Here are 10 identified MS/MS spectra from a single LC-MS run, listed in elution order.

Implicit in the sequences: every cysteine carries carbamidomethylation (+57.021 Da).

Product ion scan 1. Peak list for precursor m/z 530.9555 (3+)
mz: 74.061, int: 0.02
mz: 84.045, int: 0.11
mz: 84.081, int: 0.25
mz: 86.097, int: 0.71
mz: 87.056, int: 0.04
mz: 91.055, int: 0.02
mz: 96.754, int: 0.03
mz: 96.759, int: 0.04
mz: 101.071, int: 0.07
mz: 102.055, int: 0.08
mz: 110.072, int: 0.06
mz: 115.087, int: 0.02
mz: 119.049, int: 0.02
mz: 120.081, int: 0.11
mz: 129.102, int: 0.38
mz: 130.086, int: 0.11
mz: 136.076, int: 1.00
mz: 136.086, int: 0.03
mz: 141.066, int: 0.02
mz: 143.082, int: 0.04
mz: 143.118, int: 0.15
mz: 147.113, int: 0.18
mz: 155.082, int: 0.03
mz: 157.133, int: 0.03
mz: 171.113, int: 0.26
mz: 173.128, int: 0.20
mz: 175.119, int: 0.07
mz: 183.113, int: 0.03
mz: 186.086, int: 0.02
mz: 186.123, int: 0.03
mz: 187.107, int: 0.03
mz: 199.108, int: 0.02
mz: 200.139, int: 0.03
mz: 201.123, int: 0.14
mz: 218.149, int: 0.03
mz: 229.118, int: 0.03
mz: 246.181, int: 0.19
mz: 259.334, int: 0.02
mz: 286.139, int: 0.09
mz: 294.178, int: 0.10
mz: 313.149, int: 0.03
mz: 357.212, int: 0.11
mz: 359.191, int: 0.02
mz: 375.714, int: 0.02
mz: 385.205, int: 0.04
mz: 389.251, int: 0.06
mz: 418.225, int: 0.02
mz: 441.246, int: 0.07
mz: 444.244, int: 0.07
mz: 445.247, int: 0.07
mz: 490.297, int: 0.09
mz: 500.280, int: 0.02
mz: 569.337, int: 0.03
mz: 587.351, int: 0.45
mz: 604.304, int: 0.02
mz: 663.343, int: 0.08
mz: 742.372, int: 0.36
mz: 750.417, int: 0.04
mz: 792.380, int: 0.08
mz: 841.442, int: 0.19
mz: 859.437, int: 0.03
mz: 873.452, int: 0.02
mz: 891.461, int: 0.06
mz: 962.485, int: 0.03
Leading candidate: IRIDEDVYPTGGKK - 90%
Precursor error: +2.1 ppm | Observed mass: 1589.845 Da
Peaks accounted for: 147.113 y(1); 74.061 y(1)++; 389.251 y(4); 490.297 y(5); 587.351 y(6); 294.178 y(6)++; 750.417 y(7); 375.714 y(7)++; 742.372 b(6); 841.442 b(7); 129.102 y(1)-H2O; 130.086 y(1)-NH3; 569.337 y(6)-H2O; 171.113 PT-CO internal; 186.123 GK internal; 199.108 PT internal; 201.123 ID-CO internal; 229.118 ID internal; 313.149 PTGG internal; 441.246 PTGGK internal; 84.045 immonium E-H2O; 84.081 immonium K-NH3; 86.097 immonium L/I; 102.055 immonium E; 136.076 immonium Y

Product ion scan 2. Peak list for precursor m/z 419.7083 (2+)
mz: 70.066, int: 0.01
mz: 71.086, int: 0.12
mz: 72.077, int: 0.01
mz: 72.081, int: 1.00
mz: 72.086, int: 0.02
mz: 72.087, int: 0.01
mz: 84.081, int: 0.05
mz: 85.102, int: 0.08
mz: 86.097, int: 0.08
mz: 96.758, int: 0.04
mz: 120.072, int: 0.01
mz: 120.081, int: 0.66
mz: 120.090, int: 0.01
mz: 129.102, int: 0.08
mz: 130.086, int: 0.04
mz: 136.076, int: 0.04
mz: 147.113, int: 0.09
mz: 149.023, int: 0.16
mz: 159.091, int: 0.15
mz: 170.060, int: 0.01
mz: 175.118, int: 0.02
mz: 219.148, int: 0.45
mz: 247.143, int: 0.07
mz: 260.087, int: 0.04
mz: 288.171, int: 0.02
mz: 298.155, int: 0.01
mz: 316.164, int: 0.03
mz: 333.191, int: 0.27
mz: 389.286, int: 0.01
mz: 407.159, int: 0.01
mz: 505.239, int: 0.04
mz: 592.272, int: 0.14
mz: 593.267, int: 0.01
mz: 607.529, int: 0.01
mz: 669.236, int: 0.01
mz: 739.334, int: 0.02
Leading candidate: VFSGDWK - 99%
Precursor error: -0.1 ppm | Observed mass: 837.402 Da
Peaks accounted for: 147.113 y(1); 333.191 y(2); 505.239 y(4); 592.272 y(5); 739.334 y(6); 247.143 b(2); 129.102 y(1)-H2O; 130.086 y(1)-NH3; 316.164 b(3)-H2O; 219.148 a(2); 260.087 SGD internal; 72.081 immonium V; 84.081 immonium K-NH3; 120.081 immonium F; 159.091 immonium W

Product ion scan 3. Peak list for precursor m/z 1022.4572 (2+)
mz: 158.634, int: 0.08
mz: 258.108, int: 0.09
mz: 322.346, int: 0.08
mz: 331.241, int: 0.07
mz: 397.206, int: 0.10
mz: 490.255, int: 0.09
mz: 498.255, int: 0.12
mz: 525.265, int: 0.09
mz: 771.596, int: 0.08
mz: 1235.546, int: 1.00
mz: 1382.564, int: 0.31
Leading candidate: TSSLTTAM(ox)PSDTSSYTYSK - 90%
Precursor error: +0.4 ppm | Observed mass: 2042.900 Da
Peaks accounted for: 397.206 y(3); 498.255 y(4); 1235.546 y(11); 1382.564 y(12); 490.255 b(5); 258.108 b(3)-H2O

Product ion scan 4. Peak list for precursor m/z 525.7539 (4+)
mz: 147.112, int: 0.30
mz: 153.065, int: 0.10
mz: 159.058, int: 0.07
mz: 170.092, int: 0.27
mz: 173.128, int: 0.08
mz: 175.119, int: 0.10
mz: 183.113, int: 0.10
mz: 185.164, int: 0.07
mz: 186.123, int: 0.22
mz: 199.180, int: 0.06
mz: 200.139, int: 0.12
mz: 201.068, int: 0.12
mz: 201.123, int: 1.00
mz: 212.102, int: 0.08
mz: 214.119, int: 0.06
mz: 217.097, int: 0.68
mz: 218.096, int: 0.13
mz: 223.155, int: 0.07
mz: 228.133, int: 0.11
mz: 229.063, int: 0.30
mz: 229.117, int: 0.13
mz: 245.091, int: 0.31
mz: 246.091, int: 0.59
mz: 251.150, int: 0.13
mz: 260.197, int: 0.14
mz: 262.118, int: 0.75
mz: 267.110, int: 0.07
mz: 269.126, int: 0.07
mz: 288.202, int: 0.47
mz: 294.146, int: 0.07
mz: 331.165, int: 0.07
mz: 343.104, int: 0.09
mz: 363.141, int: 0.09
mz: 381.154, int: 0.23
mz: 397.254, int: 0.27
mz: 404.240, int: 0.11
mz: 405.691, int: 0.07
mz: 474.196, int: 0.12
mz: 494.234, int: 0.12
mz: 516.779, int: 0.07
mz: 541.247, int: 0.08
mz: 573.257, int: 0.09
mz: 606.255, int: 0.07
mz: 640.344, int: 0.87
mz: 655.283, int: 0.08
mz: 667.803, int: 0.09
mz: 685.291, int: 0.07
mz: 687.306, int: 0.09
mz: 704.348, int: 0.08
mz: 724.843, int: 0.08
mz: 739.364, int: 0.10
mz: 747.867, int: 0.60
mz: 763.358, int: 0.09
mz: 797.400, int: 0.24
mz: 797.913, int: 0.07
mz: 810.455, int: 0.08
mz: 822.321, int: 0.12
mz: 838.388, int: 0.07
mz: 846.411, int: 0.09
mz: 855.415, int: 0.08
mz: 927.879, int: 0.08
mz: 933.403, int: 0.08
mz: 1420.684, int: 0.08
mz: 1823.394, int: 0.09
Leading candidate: FNMNVSDRDPNGINEHLK - 99%
Precursor error: +0.5 ppm | Observed mass: 2098.986 Da
Peaks accounted for: 147.112 y(1); 260.197 y(2); 397.254 y(3); 640.344 y(5); 214.119 y(5)+++; 810.455 y(7); 704.348 y(12)++; 747.867 y(13)++; 797.400 y(14)++; 262.118 b(2); 739.364 y(13)-NH3++; 245.091 b(2)-NH3; 474.196 b(8)-NH3++; 269.126 PNG internal; 363.141 NEH-H2O internal; 381.154 NEH internal; 494.234 INEH internal

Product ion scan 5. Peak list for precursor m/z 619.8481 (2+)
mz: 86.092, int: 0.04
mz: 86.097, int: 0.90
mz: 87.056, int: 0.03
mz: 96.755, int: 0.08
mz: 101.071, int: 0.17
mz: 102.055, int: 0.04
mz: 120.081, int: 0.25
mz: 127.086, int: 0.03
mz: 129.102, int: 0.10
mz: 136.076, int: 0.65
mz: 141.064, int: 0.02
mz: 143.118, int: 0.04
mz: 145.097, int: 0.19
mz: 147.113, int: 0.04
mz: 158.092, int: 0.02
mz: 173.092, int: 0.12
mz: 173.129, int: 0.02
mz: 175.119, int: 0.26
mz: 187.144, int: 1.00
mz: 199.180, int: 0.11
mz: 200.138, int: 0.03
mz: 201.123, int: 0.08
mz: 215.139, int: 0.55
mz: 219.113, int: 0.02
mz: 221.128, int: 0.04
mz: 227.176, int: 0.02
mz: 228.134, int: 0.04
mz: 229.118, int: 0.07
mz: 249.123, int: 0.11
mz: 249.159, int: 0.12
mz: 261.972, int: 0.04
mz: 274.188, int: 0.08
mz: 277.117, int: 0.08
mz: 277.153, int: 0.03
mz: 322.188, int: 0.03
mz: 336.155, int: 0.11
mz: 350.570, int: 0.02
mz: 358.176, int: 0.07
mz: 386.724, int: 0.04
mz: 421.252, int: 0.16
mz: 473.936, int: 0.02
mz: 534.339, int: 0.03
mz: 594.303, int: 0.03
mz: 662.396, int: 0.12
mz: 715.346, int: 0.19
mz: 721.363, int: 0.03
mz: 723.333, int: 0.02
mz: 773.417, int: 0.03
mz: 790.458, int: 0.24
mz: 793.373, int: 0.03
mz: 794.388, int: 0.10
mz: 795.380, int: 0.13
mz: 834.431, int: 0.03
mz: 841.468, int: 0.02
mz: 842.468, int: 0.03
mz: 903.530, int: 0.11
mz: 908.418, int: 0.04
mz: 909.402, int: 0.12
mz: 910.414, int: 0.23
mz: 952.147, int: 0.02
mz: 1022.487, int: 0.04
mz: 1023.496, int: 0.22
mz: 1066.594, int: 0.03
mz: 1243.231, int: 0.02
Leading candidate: TAYLQQIFVR - 99%
Precursor error: -0.2 ppm | Observed mass: 1237.682 Da
Peaks accounted for: 175.119 y(1); 274.188 y(2); 421.252 y(3); 534.339 y(4); 662.396 y(5); 790.458 y(6); 903.530 y(7); 1066.594 y(8); 173.092 b(2); 336.155 b(3); 158.092 y(1)-NH3; 773.417 y(6)-NH3; 145.097 a(2); 249.159 YL-CO internal; 277.153 YL internal; 86.097 immonium L/I; 101.071 immonium Q; 120.081 immonium F; 136.076 immonium Y

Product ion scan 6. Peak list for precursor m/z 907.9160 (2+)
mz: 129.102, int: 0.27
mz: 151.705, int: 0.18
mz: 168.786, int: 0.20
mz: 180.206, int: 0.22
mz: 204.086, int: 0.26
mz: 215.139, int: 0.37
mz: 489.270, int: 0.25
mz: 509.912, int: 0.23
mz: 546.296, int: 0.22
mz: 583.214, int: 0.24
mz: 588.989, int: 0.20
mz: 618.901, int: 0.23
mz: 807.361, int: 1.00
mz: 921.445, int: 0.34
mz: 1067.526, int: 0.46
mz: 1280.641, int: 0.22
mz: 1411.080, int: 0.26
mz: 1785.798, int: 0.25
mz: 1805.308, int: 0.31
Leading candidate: LEEDNFFLTCGAAAEK - 90%
Precursor error: -1.0 ppm | Observed mass: 1813.817 Da
Peaks accounted for: 489.270 y(5); 546.296 y(6); 807.361 y(8); 1067.526 y(10); 129.102 y(1)-H2O; 215.139 a(2)

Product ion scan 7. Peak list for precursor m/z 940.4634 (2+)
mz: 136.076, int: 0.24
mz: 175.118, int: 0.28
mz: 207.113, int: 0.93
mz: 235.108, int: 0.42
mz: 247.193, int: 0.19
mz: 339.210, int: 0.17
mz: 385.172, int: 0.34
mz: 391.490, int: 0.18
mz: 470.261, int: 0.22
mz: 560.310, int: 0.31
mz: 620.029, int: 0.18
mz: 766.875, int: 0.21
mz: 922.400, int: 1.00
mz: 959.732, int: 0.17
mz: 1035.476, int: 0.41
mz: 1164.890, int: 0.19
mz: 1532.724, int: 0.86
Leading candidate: AYIPDATLLSCDSANIR - 90%
Precursor error: -1.2 ppm | Observed mass: 1878.912 Da
Peaks accounted for: 175.118 y(1); 560.310 y(5); 922.400 y(8); 1035.476 y(9); 1532.724 y(14); 766.875 y(14)++; 235.108 b(2); 207.113 a(2); 385.172 PDAT internal; 136.076 immonium Y

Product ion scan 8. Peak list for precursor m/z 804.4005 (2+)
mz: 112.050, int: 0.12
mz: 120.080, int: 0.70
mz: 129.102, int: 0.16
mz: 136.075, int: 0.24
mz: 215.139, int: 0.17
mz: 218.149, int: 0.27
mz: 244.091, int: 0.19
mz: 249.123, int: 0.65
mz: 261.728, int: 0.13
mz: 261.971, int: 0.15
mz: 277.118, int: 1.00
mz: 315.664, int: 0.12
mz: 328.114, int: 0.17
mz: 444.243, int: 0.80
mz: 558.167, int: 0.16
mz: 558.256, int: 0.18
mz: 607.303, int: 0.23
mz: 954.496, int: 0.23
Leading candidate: FELTYYALYPEAK - 90%
Precursor error: -3.4 ppm | Observed mass: 1606.786 Da
Peaks accounted for: 218.149 y(2); 444.243 y(4); 607.303 y(5); 954.496 y(8); 277.118 b(2); 129.102 y(1)-H2O; 249.123 a(2); 215.139 LT internal; 120.080 immonium F; 136.075 immonium Y

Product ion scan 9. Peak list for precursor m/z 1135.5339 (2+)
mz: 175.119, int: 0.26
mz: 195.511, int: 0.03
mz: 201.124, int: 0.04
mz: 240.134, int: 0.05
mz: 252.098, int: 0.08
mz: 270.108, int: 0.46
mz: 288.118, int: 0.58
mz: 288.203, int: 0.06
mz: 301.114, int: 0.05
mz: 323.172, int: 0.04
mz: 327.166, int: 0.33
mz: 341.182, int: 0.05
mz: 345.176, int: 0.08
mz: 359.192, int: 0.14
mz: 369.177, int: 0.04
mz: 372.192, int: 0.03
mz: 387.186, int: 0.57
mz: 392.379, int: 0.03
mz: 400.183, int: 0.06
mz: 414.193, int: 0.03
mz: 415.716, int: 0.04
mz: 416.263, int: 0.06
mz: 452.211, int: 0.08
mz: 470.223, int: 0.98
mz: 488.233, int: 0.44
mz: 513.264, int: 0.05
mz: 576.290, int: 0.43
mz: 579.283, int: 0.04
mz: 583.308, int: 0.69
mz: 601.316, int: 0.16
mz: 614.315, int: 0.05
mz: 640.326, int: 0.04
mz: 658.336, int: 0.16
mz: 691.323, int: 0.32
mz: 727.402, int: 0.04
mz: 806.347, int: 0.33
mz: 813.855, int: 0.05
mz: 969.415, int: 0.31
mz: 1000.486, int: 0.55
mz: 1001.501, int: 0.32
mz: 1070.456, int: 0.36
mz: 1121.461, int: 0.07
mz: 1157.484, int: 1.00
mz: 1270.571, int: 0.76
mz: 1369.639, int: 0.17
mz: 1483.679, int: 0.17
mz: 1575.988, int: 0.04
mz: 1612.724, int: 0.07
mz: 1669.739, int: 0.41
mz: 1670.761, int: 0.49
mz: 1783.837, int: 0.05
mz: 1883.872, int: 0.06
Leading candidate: (ac)-TSGVTLGENVLSTYDDCQLR - 99%
Precursor error: +0.0 ppm | Observed mass: 2269.053 Da
Peaks accounted for: 175.119 y(1); 288.203 y(2); 416.263 y(3); 576.290 y(4); 691.323 y(5); 806.347 y(6); 969.415 y(7); 1070.456 y(8); 1157.484 y(9); 1270.571 y(10); 1369.639 y(11); 1483.679 y(12); 1612.724 y(13); 1669.739 y(14); 1883.872 y(16); 288.118 b(3); 387.186 b(4); 488.233 b(5); 601.316 b(6); 658.336 b(7); 1000.486 b(10); 270.108 b(3)-H2O; 369.177 b(4)-H2O; 470.223 b(5)-H2O; 583.308 b(6)-H2O; 640.326 b(7)-H2O; 359.192 a(4); 201.124 VT internal; 301.114 GEN internal; 345.176 SGVT internal; 400.183 GENV internal

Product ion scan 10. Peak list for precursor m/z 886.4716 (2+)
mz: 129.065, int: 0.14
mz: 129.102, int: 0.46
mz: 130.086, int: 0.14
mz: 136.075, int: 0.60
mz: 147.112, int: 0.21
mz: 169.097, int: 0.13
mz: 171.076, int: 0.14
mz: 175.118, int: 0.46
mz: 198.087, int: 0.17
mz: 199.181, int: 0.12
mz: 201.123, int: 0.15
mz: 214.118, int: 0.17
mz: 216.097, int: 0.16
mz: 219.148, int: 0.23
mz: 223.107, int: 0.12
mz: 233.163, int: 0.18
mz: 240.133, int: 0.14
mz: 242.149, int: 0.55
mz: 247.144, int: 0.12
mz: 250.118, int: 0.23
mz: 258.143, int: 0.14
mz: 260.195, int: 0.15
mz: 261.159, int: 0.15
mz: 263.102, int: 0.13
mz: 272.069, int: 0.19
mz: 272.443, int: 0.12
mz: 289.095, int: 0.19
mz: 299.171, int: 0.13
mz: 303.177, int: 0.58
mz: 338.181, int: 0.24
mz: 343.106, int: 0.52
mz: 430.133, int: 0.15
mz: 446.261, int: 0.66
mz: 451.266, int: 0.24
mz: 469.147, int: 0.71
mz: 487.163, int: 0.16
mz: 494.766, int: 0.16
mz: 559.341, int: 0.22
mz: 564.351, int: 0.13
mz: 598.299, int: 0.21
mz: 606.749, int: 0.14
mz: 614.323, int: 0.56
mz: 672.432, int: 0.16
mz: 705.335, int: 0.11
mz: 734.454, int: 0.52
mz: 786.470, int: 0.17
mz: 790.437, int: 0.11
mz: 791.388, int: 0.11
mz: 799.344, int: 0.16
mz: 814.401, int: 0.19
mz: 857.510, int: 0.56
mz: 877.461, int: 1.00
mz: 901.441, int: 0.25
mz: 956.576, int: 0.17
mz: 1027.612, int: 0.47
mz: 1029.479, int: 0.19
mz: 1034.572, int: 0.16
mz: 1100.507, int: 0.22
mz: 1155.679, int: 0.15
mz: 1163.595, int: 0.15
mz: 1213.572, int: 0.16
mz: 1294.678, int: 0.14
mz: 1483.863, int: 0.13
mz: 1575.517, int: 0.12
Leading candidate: QCASGLQAVANIIGEIK - 99%
Precursor error: -0.7 ppm | Observed mass: 1770.929 Da
Peaks accounted for: 147.112 y(1); 260.195 y(2); 446.261 y(4); 559.341 y(5); 672.432 y(6); 786.470 y(7); 857.510 y(8); 956.576 y(9); 1027.612 y(10); 1155.679 y(11); 1483.863 y(15); 289.095 b(2); 1100.507 b(11); 129.102 y(1)-H2O; 130.086 y(1)-NH3; 272.069 b(2)-NH3; 343.106 b(3)-NH3; 430.133 b(4)-NH3; 487.163 b(5)-NH3; 799.344 b(8)-NH3; 877.461 prec-H2O++; 198.087 ASG-H2O internal; 216.097 ASG internal; 240.133 SGL-H2O internal; 242.149 AVA internal; 258.143 SGL internal; 299.171 GLQ internal

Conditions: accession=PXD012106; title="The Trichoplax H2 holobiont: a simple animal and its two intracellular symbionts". This one is from Trichoplax sp. H2. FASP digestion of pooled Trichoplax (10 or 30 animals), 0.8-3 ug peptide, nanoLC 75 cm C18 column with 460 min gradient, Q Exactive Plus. Experimental condition: material: whole animals. The protease used was trypsin. Fragmentation technique: HCD.